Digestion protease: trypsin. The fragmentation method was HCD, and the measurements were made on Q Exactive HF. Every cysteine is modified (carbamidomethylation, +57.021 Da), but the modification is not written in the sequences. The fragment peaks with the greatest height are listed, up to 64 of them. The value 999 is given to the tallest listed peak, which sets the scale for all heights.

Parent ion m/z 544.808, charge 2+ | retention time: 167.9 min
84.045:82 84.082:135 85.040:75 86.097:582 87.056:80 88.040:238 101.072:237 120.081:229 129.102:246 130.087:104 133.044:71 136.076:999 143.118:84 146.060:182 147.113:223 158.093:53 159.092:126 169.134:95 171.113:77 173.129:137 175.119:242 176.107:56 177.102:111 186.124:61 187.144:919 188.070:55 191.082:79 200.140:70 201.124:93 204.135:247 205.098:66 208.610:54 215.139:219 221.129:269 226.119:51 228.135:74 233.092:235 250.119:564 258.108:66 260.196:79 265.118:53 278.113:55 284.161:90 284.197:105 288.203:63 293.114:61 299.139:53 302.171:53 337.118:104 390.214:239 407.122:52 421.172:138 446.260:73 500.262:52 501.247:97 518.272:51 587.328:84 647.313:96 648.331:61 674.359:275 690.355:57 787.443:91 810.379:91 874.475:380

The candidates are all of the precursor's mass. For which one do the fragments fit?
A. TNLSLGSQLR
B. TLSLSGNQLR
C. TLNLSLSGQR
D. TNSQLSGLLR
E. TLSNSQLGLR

Answer: B
Matched b and y ions: 2 for A, 8 for B, 3 for C, 2 for D and 6 for E.

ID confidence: 99%
Peak annotations: 187.14: a2, 86.10: imm(L/I), 874.48: y8, 674.36: y6, 175.12: y1, 101.07: imm(Q), 215.14: b2, 787.44: y7, 284.16: b3-18, 587.33: y5, 84.05: imm(Q-17), 87.06: imm(N), 288.20: y2, 302.17: b3, 158.09: y1-17
Likely co-fragmented peptide: NYYEQWGK (2+), giving 147.11: y1, 204.14: y2, 278.11: b2, 390.21: y3, 518.27: y4, 647.31: y5, 810.38: y6